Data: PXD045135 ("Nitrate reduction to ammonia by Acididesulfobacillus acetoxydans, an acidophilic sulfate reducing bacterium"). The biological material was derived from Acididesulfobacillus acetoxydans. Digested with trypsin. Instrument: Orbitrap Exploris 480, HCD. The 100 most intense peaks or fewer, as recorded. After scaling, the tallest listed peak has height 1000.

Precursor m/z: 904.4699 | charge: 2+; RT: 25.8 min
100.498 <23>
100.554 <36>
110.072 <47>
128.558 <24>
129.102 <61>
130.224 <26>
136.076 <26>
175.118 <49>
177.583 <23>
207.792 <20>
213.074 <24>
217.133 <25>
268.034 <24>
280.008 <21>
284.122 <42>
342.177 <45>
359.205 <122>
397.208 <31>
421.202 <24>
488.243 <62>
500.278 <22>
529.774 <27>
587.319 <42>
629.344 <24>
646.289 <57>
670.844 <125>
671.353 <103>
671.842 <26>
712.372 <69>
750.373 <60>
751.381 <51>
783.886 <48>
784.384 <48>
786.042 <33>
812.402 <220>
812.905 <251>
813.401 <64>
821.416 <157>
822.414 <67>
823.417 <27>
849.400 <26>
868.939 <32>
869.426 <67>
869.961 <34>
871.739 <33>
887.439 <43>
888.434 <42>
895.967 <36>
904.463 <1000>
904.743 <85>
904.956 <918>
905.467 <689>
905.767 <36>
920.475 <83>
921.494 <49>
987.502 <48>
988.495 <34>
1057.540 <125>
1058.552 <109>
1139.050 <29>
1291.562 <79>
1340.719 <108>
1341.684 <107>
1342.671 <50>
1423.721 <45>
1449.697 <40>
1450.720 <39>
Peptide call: ALGPEPWHVAYVEPSR
Reliability: 0.99
Modified residues: none
Elemental formula: C84H122N22O23
Calculated monoisotopic mass: 1806.9053 Da
Matched intensity: 49%
Source protein: Glycine--tRNA ligase alpha subunit (glyQ, A0A8S0WRR2)
Measured neutral mass: 1806.925 Da
Order not fixed by the main ion series: P4-E5, P6-W7, P14-S15
Ions assigned: {"904.46": "prec++", "812.91": "y14++ isotope", "812.40": "y14++", "821.42": "y7+", "670.84": "y11++", "1057.54": "y9+", "359.21": "y3+", "1058.55": "y9+ isotope", "920.48": "y8+", "822.41": "y7+ isotope", "813.40": "y14++ 2nd isotope", "488.24": "y4+", "750.37": "y6+", "751.38": "y6+ isotope", "175.12": "y1+", "784.38": "y13++ isotope", "987.50": "b9+", "783.89": "y13++", "110.07": "imm H", "342.18": "y3-NH3+", "587.32": "y5+", "284.12": "internal GPE", "1449.70": "b13+", "868.94": "y15++", "397.21": "internal LGPE", "823.42": "y7+ 2nd isotope", "529.77": "b10++", "136.08": "imm Y"}